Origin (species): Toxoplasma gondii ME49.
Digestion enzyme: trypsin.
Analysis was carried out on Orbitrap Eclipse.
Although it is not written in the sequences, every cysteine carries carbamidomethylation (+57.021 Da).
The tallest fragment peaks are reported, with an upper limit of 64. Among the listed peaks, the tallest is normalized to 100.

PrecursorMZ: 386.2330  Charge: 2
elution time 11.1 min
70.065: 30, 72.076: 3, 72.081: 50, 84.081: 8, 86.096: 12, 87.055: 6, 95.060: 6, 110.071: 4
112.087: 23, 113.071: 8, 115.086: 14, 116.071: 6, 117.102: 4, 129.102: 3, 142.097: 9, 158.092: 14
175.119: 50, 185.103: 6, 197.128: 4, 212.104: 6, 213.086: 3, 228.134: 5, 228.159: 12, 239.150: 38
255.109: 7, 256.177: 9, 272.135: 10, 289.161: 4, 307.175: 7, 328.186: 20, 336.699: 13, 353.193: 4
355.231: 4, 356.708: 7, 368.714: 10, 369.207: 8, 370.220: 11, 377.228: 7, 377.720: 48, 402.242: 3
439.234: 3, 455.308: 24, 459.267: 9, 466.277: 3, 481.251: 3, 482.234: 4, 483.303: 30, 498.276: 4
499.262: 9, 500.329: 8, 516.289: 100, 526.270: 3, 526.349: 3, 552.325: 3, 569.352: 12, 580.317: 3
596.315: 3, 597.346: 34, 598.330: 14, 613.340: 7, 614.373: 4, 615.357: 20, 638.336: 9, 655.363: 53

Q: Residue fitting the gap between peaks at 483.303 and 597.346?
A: Subtraction gives 114.043, which matches the residue mass of asparagine (N) (114.043).

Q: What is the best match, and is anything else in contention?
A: VRGGLNR (prob. 0.99)

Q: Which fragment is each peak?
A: 175.119 y1, 289.161 y2, 402.242 y3, 459.267 y4, 516.289 y5, 336.699 y6²⁺, 256.177 b2, 370.220 b4, 483.303 b5, 597.346 b6, 158.092 y1-NH3, 272.135 y2-NH3, 499.262 y5-NH3, 655.363 y6-NH3, 328.186 y6-NH3²⁺, 239.150 b2-NH3, 353.193 b4-NH3, 466.277 b5-NH3, 580.317 b6-NH3, 455.308 a5, 569.352 a6, 377.228 prec-H2O²⁺, 377.720 prec-NH3²⁺, 228.134 int. LN, 72.081 V immonium, 86.096 L/I immonium, 87.055 N immonium, 112.087 R-NH3 immonium